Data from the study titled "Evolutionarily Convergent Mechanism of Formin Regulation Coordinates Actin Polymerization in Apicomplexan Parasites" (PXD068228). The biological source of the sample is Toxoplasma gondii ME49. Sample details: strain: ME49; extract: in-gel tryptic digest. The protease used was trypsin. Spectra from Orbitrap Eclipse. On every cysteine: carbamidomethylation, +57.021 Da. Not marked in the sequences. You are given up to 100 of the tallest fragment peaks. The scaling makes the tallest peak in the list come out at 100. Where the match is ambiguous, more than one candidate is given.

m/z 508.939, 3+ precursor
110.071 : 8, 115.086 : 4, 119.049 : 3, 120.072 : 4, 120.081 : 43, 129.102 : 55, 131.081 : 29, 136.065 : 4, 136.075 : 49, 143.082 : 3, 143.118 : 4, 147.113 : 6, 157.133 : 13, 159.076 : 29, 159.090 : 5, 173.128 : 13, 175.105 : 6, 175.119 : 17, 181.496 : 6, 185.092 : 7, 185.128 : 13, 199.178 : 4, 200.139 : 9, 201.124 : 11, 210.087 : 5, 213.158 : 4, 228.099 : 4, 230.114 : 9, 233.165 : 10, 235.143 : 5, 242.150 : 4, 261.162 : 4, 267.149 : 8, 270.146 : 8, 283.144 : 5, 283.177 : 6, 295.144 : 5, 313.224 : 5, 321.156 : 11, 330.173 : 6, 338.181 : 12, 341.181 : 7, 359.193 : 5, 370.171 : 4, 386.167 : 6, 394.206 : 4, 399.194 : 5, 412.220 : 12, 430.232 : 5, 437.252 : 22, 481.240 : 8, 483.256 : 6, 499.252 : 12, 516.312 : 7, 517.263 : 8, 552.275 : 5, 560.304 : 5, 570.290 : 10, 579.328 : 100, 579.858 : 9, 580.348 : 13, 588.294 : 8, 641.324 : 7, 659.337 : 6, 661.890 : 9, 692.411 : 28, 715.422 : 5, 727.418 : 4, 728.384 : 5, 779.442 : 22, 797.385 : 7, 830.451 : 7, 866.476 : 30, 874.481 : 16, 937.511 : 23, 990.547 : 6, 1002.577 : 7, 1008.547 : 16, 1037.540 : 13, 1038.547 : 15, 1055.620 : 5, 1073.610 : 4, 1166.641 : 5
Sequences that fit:
* SAASSLAASSLAAVYR (confident)
Formula: C65H109N19O23 | Monoisotopic mass: 1523.7944 Da | Share of listed intensity explained: 56% | Bonds covered: 11 of 15 | Species: Toxoplasma gondii | Measured neutral mass: 1523.795 Da
Ion assignments:
579.33,y5
136.08,immonium Y
866.48,y8
159.08,b2
131.08,a2
692.41,y6
937.51,y9
779.44,y7
437.25,y3
175.12,y1
1008.55,y10
157.13,LA-CO internal
185.13,LA internal
173.13,SL-CO internal
338.18,y2
499.25,b6-H2O
201.12,SL internal
321.16,y2-NH3
570.29,b7-H2O
230.11,b3
517.26,b6
588.29,b7
641.32,b8-H2O
990.55,y10-H2O
659.34,b8
386.17,b5-H2O
359.19,ASSL internal
560.30,a7
115.09,AA-CO internal
242.15,AAV internal
143.08,AA internal